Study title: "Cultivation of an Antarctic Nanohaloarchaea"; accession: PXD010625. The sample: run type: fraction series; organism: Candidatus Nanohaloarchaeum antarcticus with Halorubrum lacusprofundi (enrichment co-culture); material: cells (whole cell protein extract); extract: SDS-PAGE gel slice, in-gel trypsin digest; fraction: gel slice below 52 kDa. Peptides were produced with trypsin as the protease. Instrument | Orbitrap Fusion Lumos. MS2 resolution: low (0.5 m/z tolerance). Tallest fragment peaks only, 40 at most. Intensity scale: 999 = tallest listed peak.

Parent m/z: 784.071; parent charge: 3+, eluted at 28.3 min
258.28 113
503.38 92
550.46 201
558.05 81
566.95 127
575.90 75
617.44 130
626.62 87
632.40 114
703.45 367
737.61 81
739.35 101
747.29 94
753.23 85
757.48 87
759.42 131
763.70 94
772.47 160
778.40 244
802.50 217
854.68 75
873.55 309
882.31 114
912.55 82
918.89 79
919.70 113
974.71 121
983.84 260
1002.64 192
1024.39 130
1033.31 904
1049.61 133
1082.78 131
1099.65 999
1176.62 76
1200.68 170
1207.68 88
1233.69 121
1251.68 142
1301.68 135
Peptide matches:
1. (cam)-EVVEERLHTTPEAVAELNTR	uncertain
2. E(cam)VVEERLHTTPEAVAELNTR	outside chance
Annotated peaks for the first candidate:
y(4)	503.38
y(5)	632.40
y(6)	703.45
y(7)	802.50
y(8)	873.55
y(9)	1002.64
y(10)	1099.65
y(10) 2+	550.46
y(11)	1200.68
y(12)	1301.68
y(15) 2+	854.68
y(16) 2+	918.89
y(17) 2+	983.84
y(18) 2+	1033.31
y(19) 2+	1082.78
b(7)	912.55
b(8)	1049.61
b(9) 2+	575.90
b(10)	1251.68
b(10) 2+	626.62
b(12) 2+	739.35
y(17)-H2O 2+	974.71
b(10)-H2O	1233.69
b(10)-H2O 2+	617.44
a(2) or y(2)-H2O	258.28
p-H2O 3+	778.40